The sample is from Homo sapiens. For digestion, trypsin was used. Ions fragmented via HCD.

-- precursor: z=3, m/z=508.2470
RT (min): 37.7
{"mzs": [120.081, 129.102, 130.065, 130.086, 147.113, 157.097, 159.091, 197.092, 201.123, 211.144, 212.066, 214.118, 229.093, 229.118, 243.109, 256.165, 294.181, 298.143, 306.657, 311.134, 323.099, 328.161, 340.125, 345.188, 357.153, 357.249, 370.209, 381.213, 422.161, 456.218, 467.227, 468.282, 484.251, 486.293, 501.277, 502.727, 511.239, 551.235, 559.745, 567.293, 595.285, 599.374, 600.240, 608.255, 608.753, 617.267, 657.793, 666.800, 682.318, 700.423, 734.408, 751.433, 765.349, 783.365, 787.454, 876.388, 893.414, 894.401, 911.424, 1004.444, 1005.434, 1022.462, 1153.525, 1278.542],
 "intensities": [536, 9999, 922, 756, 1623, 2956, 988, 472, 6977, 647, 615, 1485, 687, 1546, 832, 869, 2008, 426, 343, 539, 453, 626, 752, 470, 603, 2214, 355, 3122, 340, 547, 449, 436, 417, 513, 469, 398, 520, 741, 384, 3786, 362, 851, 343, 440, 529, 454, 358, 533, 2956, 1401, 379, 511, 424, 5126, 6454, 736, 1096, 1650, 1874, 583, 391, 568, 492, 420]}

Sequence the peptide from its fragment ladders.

The precursor at m/z 508.2470 with charge 3+ has a neutral mass of 1521.719 Da.

y series, reading in from the C-terminus, initial value water plus a proton (19.018):
y1 147.113: +128.095 = K
y2 294.181: +147.068 = F
y3 381.213: +87.032 = S
y4 567.293: +186.080 = W
y5 682.318: +115.025 = D
y6 783.365: +101.047 = T
y7 911.424: +128.059 = Q
y9 1153.525: +242.101 = a gap that may be N + Q (this step gives no order)
From: last y ion; to: whole peptide (MH+); difference: 369.20 = an unassigned stretch

b ladder, read from the N-terminal end, beginning with a proton (1.007):
b? 157.097: +156.090 = a gap that may be R, or G + V (this step gives no order)
b? 256.165: +99.068 = V
b? 370.209: +114.044 = N
b? 484.251: +114.042 = N

b 484.251 plus y 911.424 differs from the neutral mass plus two protons by 128.06 = Q

From these steps alone: [156.090]VNNQQTDWSFK.

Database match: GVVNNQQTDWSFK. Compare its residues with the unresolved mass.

156.090 = GV (calculated 156.090)
The peptide's calculated mass is 1521.721 Da.

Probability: 0.99
Annotation: 120.08 = immonium F, 129.10 = a2, 130.09 = y1-NH3, 147.11 = y1, 157.10 = b2, 159.09 = immonium W, 214.12 = int. VN, 229.09 = int. NN, 243.11 = int. NQ, 256.17 = b3, 294.18 = y2, 328.16 = int. VNN, 357.15 = int. NNQ, 370.21 = b4, 381.21 = y3, 456.22 = y7++, 467.23 = b5-NH3, 484.25 = b5, 511.24 = y8-H2O++, 567.29 = y4, 595.29 = b6-NH3, 682.32 = y5, 765.35 = y6-H2O, 783.37 = y6, 893.41 = y7-H2O, 894.40 = y7-NH3, 911.42 = y7, 1022.46 = y8-NH3, 1153.53 = y9